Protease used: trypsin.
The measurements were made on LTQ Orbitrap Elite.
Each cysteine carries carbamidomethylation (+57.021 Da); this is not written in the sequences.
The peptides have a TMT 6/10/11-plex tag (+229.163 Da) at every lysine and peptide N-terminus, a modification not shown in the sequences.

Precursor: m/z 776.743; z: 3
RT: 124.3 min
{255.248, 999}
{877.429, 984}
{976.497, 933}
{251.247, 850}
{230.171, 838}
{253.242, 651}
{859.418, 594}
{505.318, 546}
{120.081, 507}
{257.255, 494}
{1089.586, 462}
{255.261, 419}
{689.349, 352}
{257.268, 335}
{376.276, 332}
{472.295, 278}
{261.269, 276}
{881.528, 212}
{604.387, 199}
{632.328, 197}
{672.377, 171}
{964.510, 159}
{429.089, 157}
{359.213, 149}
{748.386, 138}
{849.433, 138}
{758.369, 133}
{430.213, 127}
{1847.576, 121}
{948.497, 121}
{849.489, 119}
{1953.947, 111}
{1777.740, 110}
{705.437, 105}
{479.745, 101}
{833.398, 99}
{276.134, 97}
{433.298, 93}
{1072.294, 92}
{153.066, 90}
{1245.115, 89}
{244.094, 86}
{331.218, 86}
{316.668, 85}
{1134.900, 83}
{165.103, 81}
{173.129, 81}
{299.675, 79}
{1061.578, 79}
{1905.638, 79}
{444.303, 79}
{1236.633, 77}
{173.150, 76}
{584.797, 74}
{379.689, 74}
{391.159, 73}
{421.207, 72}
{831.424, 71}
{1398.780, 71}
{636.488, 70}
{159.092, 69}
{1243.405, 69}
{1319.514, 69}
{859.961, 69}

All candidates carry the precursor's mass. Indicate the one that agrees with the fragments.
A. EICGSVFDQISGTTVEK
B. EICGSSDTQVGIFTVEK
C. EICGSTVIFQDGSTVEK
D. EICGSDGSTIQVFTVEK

Choice C, EICGSTVIFQDGSTVEK. A count of matched b and y ions gives 8 for A, 8 for B, 13 for C and 8 for D.

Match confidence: 99%
Marked peaks: 877.429 -> b6, 976.497 -> b7, 230.171 -> cleaved tag, 859.418 -> b6-H2O, 505.318 -> y2, 120.081 -> imm F, 1089.586 -> b8, 689.349 -> b4, 376.276 -> y1, 472.295 -> b2, 604.387 -> y3, 632.328 -> b3, 964.510 -> y7, 359.213 -> b1, 849.433 -> a6, 758.369 -> b5-H2O, 948.497 -> a7, 849.489 -> y6, 705.437 -> y4, 276.134 -> int. FQ, 244.094 -> int. QD, 331.218 -> a1, 444.303 -> a2, 391.159 -> int. FQD